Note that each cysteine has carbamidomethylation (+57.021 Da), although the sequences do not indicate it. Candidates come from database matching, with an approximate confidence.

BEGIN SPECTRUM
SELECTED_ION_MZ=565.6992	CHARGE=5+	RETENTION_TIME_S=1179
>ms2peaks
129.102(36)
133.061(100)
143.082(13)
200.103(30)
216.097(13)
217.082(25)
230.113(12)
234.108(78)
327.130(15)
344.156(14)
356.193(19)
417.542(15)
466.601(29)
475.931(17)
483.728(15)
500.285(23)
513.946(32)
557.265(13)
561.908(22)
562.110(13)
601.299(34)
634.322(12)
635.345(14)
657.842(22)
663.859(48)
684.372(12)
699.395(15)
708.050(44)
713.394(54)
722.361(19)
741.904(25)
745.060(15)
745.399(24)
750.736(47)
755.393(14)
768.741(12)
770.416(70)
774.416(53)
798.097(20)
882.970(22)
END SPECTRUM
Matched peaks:
| m/z | ion |
|---|---|
| 133.061 | y1 +N |
| 234.108 | y2 +T |
| 635.345 | b13++ |
| 663.859 | b14++ +G |
| 713.394 | b15++ +V |
| 475.931 | b15+++ |
| 741.904 | b16++ +G |
| 770.416 | b17++ +G |
| 513.946 | b17+++ |
| 882.970 | b20++ +PGA |
| 684.372 | b23+++ +KSA |
| 708.050 | b24+++ +A |
| 750.736 | b25+++ +Q |
| 774.416 | b26+++ +A |
| 798.097 | b27+++ +A |
| 216.097 | y2-H2O |
| 217.082 | y2-NH3 |
| 344.156 | y3-H2O |
| 557.265 | y6-H2O |
| 634.322 | y14-H2O++ |
| 143.082 | int AA |
| 200.103 | int AQ |
| 230.113 | int QT |
| 500.285 | int ENKK |
Assignment: KAAENKKKEAGGGGVGGPGAKSAAQAAAQTN
Match confidence: strong, 90%
Intensity explained: 71%
Bond coverage: 13 of 30
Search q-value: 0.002
Protein: SERPINE1 mRNA-binding protein 1 (SERBP1, Q8NC51)
Position in protein: 32-62
Organism: Homo sapiens
Observed mass: 2823.460 Da
Peptide ends: one end was not made by the enzyme

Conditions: Sample from Homo sapiens. Conditions of this sample: strain: HEK 293T; extract: chymotrypsin digest. The protease here was chymotrypsin. The peptide ions were fragmented by HCD; the mass spectrometer was Q Exactive.